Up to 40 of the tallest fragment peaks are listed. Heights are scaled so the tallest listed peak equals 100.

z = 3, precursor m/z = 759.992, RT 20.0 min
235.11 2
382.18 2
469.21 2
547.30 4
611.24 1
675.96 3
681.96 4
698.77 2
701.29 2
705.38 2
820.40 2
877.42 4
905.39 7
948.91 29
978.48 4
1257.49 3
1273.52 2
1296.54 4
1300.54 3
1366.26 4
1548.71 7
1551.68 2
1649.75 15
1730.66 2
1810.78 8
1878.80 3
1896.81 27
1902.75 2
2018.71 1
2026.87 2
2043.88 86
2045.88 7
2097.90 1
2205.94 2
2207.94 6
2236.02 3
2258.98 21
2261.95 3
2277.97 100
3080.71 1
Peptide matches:
1. AYFSC(cam)TSAHTC(pam)TGDGTGMALR (70%)
2. something unlisted (30%)
Precursor neutral mass: 2276.954 Da
Labelled peaks:
b2 235.11
b3 382.18
b4 469.21
y5 547.30
b5-H2O 611.24
b12²⁺ 701.29
y7 705.38
y8 820.40
y9 877.42
y17²⁺ 905.39
y18²⁺ 948.91
y10 978.48
b11 1300.54
y15 1548.71
y16 1649.75
y18-H2O 1878.80
y18 1896.81
y19-NH3 2026.87
y19 2043.88
precursor 2277.97

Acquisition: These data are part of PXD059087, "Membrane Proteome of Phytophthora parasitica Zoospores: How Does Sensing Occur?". Source species: Phytophthora nicotianae. Recorded for this sample: material: zoospore flagella membrane fraction; time: zoospore stage; medium: V8 liquid medium, then 2% water agar for 7 days, zoospores released in water; extract: membrane-enriched (Mem-PER), SDS-PAGE gel band in-gel tryptic digest. Cleavage enzyme: trypsin. The peptides were measured on timsTOF Pro.